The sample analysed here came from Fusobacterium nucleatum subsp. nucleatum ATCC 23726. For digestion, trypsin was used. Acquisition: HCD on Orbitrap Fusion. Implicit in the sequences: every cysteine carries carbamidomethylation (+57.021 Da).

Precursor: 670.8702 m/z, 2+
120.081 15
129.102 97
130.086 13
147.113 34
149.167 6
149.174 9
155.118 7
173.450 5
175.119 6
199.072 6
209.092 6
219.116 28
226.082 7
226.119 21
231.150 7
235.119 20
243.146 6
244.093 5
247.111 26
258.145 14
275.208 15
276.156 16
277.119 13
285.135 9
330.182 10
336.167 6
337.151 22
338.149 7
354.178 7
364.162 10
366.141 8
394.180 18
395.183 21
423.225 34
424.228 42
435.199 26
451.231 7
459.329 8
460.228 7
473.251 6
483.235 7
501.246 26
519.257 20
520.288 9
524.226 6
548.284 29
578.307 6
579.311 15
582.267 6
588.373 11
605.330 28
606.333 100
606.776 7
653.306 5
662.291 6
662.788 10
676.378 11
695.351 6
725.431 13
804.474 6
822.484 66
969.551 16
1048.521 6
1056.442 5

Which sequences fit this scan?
{"ENKFPHEAIKK": "99%"}

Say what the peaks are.
147.113,y1
275.208,y2
459.329,y4
588.373,y5
725.431,y6
822.484,y7
969.551,y8
244.093,b2
519.257,b4
129.102,y1-H2O
130.086,y1-NH3
804.474,y7-H2O
226.082,b2-H2O
354.178,b3-H2O
501.246,b4-H2O
1048.521,b9-H2O
338.149,int. HEA
364.162,int. PHE
435.199,int. PHEA
451.231,int. HEAI
548.284,int. PHEAI
676.378,int. PHEAIK
120.081,Imm-F

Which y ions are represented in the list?
y1, y2, y4, y5, y6, y7 and y8.